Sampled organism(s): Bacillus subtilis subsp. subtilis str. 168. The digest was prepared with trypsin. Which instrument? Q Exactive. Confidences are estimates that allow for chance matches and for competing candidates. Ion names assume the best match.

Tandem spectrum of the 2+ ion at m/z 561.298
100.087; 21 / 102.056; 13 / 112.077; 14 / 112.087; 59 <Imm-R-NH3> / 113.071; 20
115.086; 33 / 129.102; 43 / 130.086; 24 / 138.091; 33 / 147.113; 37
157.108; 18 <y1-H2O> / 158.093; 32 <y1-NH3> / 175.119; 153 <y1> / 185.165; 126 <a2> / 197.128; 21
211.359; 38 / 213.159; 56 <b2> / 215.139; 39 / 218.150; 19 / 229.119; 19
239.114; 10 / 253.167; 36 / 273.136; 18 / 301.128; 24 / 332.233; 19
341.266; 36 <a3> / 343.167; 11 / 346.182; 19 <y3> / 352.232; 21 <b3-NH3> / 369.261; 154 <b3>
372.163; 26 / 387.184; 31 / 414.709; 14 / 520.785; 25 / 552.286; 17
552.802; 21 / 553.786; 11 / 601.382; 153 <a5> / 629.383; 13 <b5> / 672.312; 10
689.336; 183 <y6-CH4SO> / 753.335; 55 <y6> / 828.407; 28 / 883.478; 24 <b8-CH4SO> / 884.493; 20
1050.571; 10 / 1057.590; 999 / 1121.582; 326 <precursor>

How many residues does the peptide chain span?
The peptide has 9 residues.

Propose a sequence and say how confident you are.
{"VLRPYM(ox)GNR": "99%"}

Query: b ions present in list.
b2, b3 and b5.

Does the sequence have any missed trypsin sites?
None were missed.

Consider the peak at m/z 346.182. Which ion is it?
mz=346.182; ion=y3; description=the last 3 residues (GNR), charge 1+

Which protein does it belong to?
Serine--tRNA ligase (serS, P37464), residues 412 to 420.